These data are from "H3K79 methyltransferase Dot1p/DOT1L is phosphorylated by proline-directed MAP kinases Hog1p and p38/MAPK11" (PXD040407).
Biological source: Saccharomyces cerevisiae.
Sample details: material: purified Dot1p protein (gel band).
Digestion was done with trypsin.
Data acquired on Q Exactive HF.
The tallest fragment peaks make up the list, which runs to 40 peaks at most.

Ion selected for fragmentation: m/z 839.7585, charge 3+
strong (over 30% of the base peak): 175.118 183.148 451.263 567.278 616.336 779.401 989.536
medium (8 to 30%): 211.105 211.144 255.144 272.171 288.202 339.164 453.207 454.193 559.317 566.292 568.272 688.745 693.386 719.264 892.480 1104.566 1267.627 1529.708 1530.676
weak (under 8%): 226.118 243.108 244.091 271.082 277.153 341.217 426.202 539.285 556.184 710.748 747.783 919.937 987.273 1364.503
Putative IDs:
- [Gln->pyro-Glu]-QVQNLLEEANKYDPIYGSSLPR	confident
Molecular formula: C112H173N29O37; Monoisotopic mass: 2516.2547 Da; Bond coverage: 14 of 21; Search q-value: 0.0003; Source protein: Histone-lysine N-methyltransferase, H3 lysine-79 specific (DOT1, Q04089); Neutral mass: 2516.254 Da; Stretches of unproven order: Q1-V2, E7-K11, S18-L20
Annotated peaks: 175.118 = y1 | 183.148 = internal PI-CO | 211.105 = b2 | 211.144 = internal PI | 243.108 = internal QN | 255.144 = y2-NH3 | 272.171 = y2 | 277.153 = internal IY | 339.164 = b3 | 341.217 = internal NLL | 453.207 = b4 | 559.317 = y5 | 566.292 = b5 | 616.336 = y6 | 779.401 = y7 | 892.480 = y8 | 919.937 = y16++ | 989.536 = y9 | 1104.566 = y10 | 1267.627 = y11